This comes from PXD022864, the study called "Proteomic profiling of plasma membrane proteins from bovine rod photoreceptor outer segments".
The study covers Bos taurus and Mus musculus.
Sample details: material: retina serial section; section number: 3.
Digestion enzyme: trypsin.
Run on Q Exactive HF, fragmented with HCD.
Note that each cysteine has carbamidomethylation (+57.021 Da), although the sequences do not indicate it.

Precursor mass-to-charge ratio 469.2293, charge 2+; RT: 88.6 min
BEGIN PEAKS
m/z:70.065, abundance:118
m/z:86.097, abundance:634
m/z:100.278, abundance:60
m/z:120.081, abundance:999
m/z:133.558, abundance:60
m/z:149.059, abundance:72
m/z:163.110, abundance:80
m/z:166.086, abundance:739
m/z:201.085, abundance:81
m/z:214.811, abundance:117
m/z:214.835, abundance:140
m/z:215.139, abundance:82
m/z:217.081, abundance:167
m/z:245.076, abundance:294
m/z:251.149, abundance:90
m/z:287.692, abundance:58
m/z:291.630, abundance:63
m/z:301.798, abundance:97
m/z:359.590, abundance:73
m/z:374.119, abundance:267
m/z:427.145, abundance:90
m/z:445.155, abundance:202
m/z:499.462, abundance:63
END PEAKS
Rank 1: DEEALTLF 95%
Modifications: none | Calculated mass: 936.4440 Da | Mass error: +0.0 ppm | Source protein: Retinal-specific phospholipid-transporting ATPase ABCA4 (Abca4, O35600) | Residues: 159-166 | Specificity: one end was not made by the enzyme | Order not fixed by the main ion series: D1-E2, L5-L7
Labelled peaks: 166.086 y1; 245.076 b2; 374.119 b3; 445.155 b4; 427.145 b4-H2O; 217.081 a2; 201.085 internal EA; 215.139 internal LT; 86.097 imm. L/I; 120.081 imm. F